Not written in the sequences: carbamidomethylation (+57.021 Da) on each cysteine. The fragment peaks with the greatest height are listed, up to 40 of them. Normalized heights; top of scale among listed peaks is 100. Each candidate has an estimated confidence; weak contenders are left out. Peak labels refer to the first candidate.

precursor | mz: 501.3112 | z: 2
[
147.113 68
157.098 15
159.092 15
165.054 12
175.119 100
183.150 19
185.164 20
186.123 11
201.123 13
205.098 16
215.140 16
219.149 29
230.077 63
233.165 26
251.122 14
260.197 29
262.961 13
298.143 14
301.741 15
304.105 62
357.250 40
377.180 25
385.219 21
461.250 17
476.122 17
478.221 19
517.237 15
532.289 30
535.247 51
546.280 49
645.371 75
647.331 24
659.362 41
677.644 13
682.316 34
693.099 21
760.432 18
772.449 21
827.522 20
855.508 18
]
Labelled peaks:
147.113  y1
260.197  y2
357.250  y3
385.219  b3
532.289  b4
645.371  b5
855.508  b7
Rank 1: RLDFLPLK - 98%
Elemental formula: C48H80N12O11; Calculated mass: 1000.6070 Da; Mass error: +0.9 ppm; Backbone bonds with an ion: 5 of 7; Protein's organism: Bos taurus; Order not fixed by the main ion series: R1-D3

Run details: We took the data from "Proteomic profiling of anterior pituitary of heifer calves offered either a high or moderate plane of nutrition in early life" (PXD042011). The sample is from Bos taurus. Proteins were subjected to digestion with trypsin. Peptides were fragmented with HCD and the spectra were recorded on Q Exactive HF.